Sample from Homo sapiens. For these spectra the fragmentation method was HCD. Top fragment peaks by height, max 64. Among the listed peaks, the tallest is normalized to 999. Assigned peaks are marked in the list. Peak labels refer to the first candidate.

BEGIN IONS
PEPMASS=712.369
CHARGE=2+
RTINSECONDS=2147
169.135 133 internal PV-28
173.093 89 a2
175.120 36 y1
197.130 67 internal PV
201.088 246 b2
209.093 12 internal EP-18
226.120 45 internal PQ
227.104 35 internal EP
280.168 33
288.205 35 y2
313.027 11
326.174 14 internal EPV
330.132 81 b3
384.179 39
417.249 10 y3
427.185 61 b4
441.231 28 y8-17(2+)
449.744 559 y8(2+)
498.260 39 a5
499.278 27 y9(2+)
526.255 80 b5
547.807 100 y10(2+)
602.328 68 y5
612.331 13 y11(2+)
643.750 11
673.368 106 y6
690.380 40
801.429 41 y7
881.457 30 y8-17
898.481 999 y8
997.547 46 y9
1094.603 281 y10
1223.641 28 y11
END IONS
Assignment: AEEPVPQAGQELR [very strong]
Modified residues: none
Molecular formula: C60H98N18O22
Protein's organism: Homo sapiens